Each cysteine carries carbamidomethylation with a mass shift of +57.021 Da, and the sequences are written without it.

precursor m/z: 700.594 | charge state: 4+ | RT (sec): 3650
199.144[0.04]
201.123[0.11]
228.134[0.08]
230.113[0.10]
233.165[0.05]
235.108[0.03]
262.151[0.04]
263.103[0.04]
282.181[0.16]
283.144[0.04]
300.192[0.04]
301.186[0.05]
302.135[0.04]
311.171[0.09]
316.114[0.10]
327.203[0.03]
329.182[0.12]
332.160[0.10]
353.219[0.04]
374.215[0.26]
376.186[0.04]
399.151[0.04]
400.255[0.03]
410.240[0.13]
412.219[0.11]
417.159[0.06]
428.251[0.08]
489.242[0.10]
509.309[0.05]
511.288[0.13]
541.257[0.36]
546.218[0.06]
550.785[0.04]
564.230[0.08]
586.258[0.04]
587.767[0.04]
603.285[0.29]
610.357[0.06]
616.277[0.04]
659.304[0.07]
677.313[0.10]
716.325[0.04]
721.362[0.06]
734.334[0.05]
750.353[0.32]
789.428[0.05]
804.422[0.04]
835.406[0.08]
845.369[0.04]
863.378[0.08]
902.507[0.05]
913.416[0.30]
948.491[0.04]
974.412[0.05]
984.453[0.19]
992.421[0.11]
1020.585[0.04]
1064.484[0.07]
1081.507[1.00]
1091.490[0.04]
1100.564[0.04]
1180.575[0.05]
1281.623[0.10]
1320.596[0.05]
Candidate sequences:
#1 TAEDFLGEEVTGAVVTVPAYFNDAQR | firm, 99%
Modified residues: none | Chemical formula: C124H187N31O43 | Calculated monoisotopic mass: 2798.3399 Da | Intensity explained: 78%
Ions assigned:
int. VV 199.144
int. VT 201.123
int. GAV 228.134
int. TGA 230.113
int. AY 235.108
int. DF 263.103
int. VVT-H2O 282.181
int. VVT 300.192
b3 302.135
int. AED 316.114
int. GAVV 327.203
int. VTGA 329.182
int. PAY 332.160
y3 374.215
int. DFL 376.186
b4-H2O 399.151
b4 417.159
y4 489.242
y9^2+ 541.257
b5-H2O 546.218
b5 564.230
y5-NH3 586.258
y5 603.285
b6-H2O 659.304
b6 677.313
b7-H2O 716.325
b7 734.334
y6 750.353
b8-H2O 845.369
b8 863.378
y7 913.416
b9-H2O 974.412
y8 984.453
b9 992.421
y9-NH3 1064.484
y9 1081.507
b10 1091.490
y10 1180.575
y11 1281.623
b13 1320.596

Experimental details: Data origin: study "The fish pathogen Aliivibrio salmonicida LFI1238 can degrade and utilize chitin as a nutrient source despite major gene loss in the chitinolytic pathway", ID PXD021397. The sample originates from Aliivibrio salmonicida LFI1238. The study tests whether the fish pathogen Aliivibrio salmonicida LFI1238 can degrade and use chitin despite gene decay in its chitinolytic pathway. Proteomics was done on cultures grown on beta-chitin as the sole carbon source, split into supernatant, cell pellet and substrate-bound fractions, to detect the chitinase and lytic polysaccharide monooxygenases. Recorded for this sample: strain: LFI1238; medium: minimal medium with 1% beta-chitin as sole carbon source; time: mid-exponential phase. Enzymatic digestion was performed using trypsin. Fragmentation was carried out by HCD, with Q Exactive as the instrument.